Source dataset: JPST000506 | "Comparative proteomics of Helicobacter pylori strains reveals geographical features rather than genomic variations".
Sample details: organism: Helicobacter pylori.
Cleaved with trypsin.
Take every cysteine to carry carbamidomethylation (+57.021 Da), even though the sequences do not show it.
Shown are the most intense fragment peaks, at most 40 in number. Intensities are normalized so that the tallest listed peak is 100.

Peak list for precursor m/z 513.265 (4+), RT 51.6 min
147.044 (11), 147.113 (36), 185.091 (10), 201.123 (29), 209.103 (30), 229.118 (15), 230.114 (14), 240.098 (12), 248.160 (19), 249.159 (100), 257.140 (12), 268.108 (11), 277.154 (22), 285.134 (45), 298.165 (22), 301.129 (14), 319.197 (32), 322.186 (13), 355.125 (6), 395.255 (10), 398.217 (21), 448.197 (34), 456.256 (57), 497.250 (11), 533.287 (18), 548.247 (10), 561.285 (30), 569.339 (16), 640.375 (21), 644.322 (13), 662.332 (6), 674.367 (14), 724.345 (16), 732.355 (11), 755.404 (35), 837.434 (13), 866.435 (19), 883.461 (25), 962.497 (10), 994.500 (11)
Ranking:
1. YLFHYLTTQQDAIHATK | 99%
Calculated mass: 2049.0320 Da | Share of listed intensity explained: 78% | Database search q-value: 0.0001 | Observed mass: 2049.031 Da
What each peak is: y1 (147.113) | internal-HA (209.103) | internal-TQ (230.114) | y2 (248.160) | a2 (249.159) | internal-FH-CO (257.140) | b2 (277.154) | internal-FH (285.134) | internal-HY (301.129) | y3 (319.197) | internal-AIH (322.186) | internal-LFH (398.217) | internal-FHY (448.197) | y4 (456.256) | a4 (533.287) | b4 (561.285) | y5 (569.339) | y6 (640.375) | b5 (724.345) | b12-H2O(2+) (732.355) | y7 (755.404) | b6 (837.434) | b14(2+) (866.435) | y8 (883.461) | y9-NH3 (994.500)